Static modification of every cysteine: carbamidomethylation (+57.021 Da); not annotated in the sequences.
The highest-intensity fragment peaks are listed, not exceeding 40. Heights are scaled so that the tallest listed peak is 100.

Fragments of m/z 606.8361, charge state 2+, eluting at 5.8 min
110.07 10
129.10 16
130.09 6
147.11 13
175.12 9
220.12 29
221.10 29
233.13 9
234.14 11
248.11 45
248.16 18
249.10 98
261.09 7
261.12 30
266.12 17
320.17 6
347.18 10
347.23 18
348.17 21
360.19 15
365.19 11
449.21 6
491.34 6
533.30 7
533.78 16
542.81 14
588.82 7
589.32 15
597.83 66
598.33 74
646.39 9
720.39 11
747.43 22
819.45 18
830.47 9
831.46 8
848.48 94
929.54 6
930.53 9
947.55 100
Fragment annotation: 110.07 -> imm. H | 129.10 -> y1-H2O | 130.09 -> y1-NH3 | 147.11 -> y1 | 248.11 -> b2-H2O | 248.16 -> y2 | 249.10 -> b2-NH3 | 266.12 -> b2 | 347.18 -> b3-H2O | 348.17 -> b3-NH3 | 365.19 -> b3 | 449.21 -> b4-NH3 | 533.30 -> y4 | 533.78 -> b9²⁺ | 542.81 -> y9²⁺ | 597.83 -> precursor-H2O²⁺ | 598.33 -> precursor-NH3²⁺ | 646.39 -> y5 | 747.43 -> y6 | 830.47 -> y7-H2O | 831.46 -> y7-NH3 | 848.48 -> y7 | 929.54 -> y8-H2O | 930.53 -> y8-NH3 | 947.55 -> y8
Sequence: QHVTTLRETK
Estimated probability: 0.99
Modified residues: none; Elemental formula: C51H89N17O17; Calculated monoisotopic mass: 1211.6622 Da; Precursor mass error: -3.8 ppm; Share of listed intensity explained: 76%; Source protein: Protein regulator of cytokinesis 1 (PRC1, O43663); Residues: 158-167

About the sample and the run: The specimen is from Homo sapiens. Recorded for this sample: strain: HEK293; material: cells; extract: total proteome; method: SILAC labelling; fraction: 07. Protease: trypsin. Fragmentation mode: HCD.